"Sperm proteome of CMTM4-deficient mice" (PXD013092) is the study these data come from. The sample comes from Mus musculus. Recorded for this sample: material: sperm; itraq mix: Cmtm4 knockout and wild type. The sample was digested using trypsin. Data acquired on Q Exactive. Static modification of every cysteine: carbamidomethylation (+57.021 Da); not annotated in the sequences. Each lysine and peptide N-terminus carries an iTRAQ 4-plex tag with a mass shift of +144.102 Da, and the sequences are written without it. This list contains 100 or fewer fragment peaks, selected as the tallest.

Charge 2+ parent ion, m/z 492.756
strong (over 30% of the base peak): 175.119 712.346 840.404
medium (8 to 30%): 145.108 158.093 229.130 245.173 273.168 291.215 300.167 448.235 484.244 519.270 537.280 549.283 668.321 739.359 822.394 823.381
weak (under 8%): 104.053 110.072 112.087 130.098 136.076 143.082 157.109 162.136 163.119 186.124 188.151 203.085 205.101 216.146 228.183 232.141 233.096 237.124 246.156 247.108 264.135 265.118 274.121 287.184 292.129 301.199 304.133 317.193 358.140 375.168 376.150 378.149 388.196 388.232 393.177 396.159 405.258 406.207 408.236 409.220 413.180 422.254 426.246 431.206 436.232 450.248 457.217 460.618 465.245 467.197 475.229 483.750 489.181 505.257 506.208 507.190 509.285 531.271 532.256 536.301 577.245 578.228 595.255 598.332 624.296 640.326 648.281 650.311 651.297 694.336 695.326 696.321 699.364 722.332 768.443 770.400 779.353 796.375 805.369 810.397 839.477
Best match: QYTMAAR
P(correct): 0.99
Other possibilities: nothing close
Formula: C39[13C]3H69N12[15N]O12S
Intensity explained: 58%
Bonds covered: 6 of 6
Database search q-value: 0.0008
Protein: Ciliary microtubule associated protein 1A (Cimap1a, Q920N1)
Location: 199-205
Taxon: Mus musculus
Measured neutral mass: 983.497 Da
Stretches of unproven order: none
Annotation: 175.119 is y1, 246.156 is y2, 317.193 is y3, 448.235 is y4, 549.283 is y5, 712.346 is y6, 273.168 is b1, 436.232 is b2, 537.280 is b3, 668.321 is b4, 739.359 is b5, 810.397 is b6, 157.109 is y1-H2O, 158.093 is y1-NH3, 229.130 is y2-NH3, 300.167 is y3-NH3, 431.206 is y4-NH3, 531.271 is y5-H2O, 532.256 is y5-NH3, 694.336 is y6-H2O, 695.326 is y6-NH3, 519.270 is b3-H2O, 650.311 is b4-H2O, 651.297 is b4-NH3, 722.332 is b5-NH3, 245.173 is a1, 408.236 is a2, 509.285 is a3, 640.326 is a4, 483.750 is prec-H2O 2+, 484.244 is prec-NH3 2+, 143.082 is int(AA), 203.085 is int(MA), 205.101 is int(TM-CO), 233.096 is int(TM), 237.124 is int(YT-CO), 247.108 is int(YT-H2O), 265.118 is int(YT), 274.121 is int(MAA), 304.133 is int(TMA), 375.168 is int(TMAA), 378.149 is int(YTM-H2O), 396.159 is int(YTM), 467.197 is int(YTMA), 104.053 is imm. M, 112.087 is imm. R-NH3, 136.076 is imm. Y, 145.108 is whole tag